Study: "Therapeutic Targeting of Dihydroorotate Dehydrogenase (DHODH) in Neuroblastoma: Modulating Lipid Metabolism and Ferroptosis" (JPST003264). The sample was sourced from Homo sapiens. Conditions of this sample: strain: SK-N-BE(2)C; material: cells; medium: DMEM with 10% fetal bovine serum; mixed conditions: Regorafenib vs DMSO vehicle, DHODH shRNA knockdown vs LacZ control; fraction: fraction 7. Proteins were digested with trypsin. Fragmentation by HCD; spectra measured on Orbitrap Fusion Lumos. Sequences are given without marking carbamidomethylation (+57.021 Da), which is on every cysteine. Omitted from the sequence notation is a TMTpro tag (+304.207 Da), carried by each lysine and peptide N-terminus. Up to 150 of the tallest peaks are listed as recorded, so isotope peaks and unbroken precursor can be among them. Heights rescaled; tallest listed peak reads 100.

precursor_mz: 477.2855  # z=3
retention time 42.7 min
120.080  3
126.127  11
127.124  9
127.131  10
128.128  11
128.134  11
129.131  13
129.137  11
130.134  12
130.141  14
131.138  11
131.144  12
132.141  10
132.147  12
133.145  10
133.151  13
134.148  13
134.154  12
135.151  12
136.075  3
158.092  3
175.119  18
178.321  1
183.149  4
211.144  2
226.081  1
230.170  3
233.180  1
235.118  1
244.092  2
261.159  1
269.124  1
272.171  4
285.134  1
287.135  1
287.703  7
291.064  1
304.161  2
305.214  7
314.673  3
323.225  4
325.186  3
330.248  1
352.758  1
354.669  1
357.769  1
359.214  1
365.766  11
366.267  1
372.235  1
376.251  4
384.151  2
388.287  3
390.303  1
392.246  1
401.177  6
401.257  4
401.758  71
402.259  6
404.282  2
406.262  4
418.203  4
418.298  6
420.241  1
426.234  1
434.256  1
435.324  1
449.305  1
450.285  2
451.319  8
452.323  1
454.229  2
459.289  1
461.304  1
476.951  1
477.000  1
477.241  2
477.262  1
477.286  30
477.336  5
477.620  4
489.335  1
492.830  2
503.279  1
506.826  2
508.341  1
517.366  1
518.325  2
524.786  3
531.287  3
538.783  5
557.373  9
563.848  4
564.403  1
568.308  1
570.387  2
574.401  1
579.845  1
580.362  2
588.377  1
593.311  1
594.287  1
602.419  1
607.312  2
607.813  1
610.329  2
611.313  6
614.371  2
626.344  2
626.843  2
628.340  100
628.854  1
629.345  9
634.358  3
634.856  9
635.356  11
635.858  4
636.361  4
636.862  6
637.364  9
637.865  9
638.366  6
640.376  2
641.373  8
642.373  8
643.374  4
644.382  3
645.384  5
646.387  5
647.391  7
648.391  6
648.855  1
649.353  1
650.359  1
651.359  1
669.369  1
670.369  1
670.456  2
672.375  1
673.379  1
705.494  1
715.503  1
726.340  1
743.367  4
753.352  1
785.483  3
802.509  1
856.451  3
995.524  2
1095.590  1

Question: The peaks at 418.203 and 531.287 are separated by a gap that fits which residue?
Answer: The gap comes to 113.084. The residue that fits is leucine or isoleucine (L/I), residue mass 113.084.

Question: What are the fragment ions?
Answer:
- 175.12: y1 +R
- 304.16: y2 +E
- 418.20: y3 +N
- 531.29: y4 +I
- 628.34: y5 +P
- 314.67: y5^2+
- 743.37: y6 +D
- 856.45: y7 +I
- 418.30: b1 +L
- 574.40: b2 +R
- 287.70: b2^2+
- 802.51: b4 +ID
- 401.76: b4^2+
- 450.29: b5^2+ +P
- 506.83: b6^2+ +I
- 563.85: b7^2+ +N
- 158.09: y1-NH3
- 287.14: y2-NH3
- 401.18: y3-NH3
- 610.33: y5-H2O
- 611.31: y5-NH3
- 726.34: y6-NH3
- 995.52: y8-NH3
- 557.37: b2-NH3
- 670.46: b3-NH3
- 785.48: b4-NH3
- 390.30: a1
- 477.29: p^3+
- 183.15: int PI-CO
- 211.14: int PI
- 226.08: int NE-H2O
- 244.09: int NE
- 325.19: int PIN
- 454.23: int PINE
- 305.21: intact tag
- 126.13: reporter ion
- 127.12: reporter ion
- 127.13: reporter ion
- 128.13: reporter ion
- 128.13: reporter ion
- 129.13: reporter ion
- 129.14: reporter ion
- 130.13: reporter ion
- 130.14: reporter ion
- 131.14: reporter ion
- 131.14: reporter ion
- 132.14: reporter ion
- 132.15: reporter ion
- 133.15: reporter ion
- 133.15: reporter ion
- 134.15: reporter ion
- 134.15: reporter ion
- 135.15: reporter ion
- 402.26: b4^2+ M+1
- 477.62: p^3+ M+1
- 629.35: y5 M+1

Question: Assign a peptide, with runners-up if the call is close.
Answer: LRIDPINER - 0.99

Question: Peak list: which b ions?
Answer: b1, b2, b4, b5, b6 and b7.